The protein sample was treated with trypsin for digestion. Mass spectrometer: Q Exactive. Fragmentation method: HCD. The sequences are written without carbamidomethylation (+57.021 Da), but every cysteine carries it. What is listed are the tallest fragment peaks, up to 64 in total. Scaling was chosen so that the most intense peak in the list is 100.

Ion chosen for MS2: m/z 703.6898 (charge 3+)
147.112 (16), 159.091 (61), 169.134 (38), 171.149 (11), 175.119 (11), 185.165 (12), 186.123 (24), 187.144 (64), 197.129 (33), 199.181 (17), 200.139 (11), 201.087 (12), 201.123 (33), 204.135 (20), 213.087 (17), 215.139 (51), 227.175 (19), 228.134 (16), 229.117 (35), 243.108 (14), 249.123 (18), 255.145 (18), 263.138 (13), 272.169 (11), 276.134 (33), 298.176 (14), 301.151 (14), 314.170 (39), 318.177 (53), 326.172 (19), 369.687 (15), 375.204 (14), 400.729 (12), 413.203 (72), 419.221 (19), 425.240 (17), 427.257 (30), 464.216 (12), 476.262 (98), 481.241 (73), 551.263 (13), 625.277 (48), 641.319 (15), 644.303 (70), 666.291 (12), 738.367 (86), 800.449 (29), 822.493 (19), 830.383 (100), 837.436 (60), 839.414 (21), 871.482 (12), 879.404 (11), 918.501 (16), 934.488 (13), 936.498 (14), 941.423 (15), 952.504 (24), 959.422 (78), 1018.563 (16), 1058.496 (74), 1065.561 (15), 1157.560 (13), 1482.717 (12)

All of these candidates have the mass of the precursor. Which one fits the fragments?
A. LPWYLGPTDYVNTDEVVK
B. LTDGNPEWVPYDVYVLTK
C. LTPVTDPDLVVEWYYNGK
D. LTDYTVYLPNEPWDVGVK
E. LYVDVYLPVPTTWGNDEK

Choose C, LTPVTDPDLVVEWYYNGK. Matching the b and y ions to the spectrum gives 1 for A, 2 for B, 13 for C, 2 for D and 1 for E.

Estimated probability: 0.99
Interpreted peaks: 147.112: y1, 159.091: imm(W), 186.123: y2-H2O, 187.144: a2, 197.129: b2-H2O, 201.123: internal VT, 204.135: y2, 213.087: internal DP, 215.139: b2, 229.117: internal DL, 298.176: internal TPV, 301.151: y3-NH3, 318.177: y3, 326.172: internal PDL, 413.203: internal PVTD, 425.240: internal PDLV, 427.257: internal DLVV, 464.216: y4-NH3, 481.241: y4, 644.303: y5, 830.383: y6, 839.414: b8, 934.488: b9-H2O, 941.423: y7-H2O, 952.504: b9, 959.422: y7, 1058.496: y8, 1157.560: y9, 1482.717: y12